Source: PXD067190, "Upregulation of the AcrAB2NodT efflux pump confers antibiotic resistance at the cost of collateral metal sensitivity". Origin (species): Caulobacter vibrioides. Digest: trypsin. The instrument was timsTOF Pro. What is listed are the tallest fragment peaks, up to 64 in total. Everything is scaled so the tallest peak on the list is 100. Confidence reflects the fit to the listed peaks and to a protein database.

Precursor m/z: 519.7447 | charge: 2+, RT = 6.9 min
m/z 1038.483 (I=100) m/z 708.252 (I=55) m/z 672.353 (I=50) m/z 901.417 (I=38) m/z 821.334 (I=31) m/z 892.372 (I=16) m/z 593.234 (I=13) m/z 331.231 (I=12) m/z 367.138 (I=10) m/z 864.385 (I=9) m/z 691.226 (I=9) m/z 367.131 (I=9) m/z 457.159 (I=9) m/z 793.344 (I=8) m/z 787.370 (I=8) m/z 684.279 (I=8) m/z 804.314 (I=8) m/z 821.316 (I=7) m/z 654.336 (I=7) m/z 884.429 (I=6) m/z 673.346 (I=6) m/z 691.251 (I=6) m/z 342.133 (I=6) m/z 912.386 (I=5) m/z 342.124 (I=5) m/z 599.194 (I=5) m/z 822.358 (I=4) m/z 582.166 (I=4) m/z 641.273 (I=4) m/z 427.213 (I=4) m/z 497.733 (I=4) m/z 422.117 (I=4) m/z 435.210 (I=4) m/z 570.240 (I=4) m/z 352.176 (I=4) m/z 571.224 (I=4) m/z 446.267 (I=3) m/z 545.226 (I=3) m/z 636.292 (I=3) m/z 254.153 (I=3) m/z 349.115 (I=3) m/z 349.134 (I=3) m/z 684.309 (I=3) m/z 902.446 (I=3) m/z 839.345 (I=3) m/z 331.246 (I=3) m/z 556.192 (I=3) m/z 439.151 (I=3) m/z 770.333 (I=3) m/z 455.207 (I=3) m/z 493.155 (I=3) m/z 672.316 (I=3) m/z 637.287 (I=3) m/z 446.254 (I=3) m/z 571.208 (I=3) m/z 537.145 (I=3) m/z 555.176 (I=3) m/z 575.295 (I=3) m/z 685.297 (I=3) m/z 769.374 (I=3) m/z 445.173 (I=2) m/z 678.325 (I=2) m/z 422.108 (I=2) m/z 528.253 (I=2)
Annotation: 331.231 = y3; 446.267 = y4; 575.295 = y5; 672.353 = y6; 787.370 = y7; 901.417 = y8; 367.138 = b3; 593.234 = b5; 708.252 = b6; 821.334 = b7; 892.372 = b8; 654.336 = y6-H2O; 769.374 = y7-H2O; 691.226 = b6-NH3; 804.314 = b7-NH3; 793.344 = a7; 342.124 = internal DPE; 455.207 = internal PEDL
Proposed peptides:
  HNDPEDLAK, very strong, 99%
Formula: C43H67N13O17
Monoisotopic mass: 1037.4778 Da
Precursor error: -2.8 ppm
Bonds covered: 8 of 8
Source protein: Serine palmitoyltransferase (spt, A0A0H3C7E9)